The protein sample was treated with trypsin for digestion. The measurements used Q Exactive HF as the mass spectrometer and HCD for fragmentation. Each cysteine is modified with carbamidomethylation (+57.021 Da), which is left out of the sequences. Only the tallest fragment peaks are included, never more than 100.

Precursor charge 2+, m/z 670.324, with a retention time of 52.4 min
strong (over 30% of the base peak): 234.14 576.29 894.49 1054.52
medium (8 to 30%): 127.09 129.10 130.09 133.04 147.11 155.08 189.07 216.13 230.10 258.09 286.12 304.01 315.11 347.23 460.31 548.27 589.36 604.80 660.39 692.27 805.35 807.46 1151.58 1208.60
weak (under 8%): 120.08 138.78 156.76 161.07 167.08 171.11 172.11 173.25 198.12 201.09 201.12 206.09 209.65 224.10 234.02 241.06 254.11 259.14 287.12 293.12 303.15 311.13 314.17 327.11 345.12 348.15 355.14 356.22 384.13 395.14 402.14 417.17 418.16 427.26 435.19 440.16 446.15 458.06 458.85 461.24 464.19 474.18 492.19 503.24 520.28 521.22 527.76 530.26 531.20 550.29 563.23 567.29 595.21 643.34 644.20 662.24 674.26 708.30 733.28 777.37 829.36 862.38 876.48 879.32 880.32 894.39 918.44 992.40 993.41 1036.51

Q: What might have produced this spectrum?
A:
- MGPCSFAELISK	confident

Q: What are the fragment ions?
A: [(120.08, "imm(F)"), (127.09, "GP-CO internal"), (129.10, "y1-H2O"), (130.09, "y1-NH3"), (133.04, "imm(C(cam))"), (147.11, "y1"), (155.08, "GP internal"), (161.07, "a2"), (189.07, "b2"), (201.09, "AE internal"), (201.12, "IS internal"), (216.13, "y2-H2O"), (230.10, "PC-CO internal"), (234.14, "y2"), (258.09, "PC internal"), (286.12, "b3"), (314.17, "AEL internal"), (315.11, "GPC internal"), (327.11, "PCS-H2O internal"), (345.12, "PCS internal"), (347.23, "y3"), (348.15, "FAE internal"), (356.22, "ELI internal"), (395.14, "CSF internal"), (402.14, "GPCS internal"), (418.16, "a4"), (427.26, "AELI internal"), (435.19, "SFAE internal"), (446.15, "b4"), (460.31, "y4"), (461.24, "FAEL internal"), (492.19, "PCSF internal"), (527.76, "y9^2"), (563.23, "PCSFA internal"), (567.29, "y10-H2O^2"), (576.29, "y10^2"), (589.36, "y5"), (604.80, "y11^2"), (660.39, "y6"), (662.24, "b6-H2O"), (692.27, "PCSFAE internal"), (733.28, "b7-H2O"), (807.46, "y7"), (876.48, "y8-H2O"), (880.32, "b8"), (894.49, "y8"), (993.41, "b9"), (1036.51, "y9-H2O"), (1054.52, "y9"), (1151.58, "y10"), (1208.60, "y11")]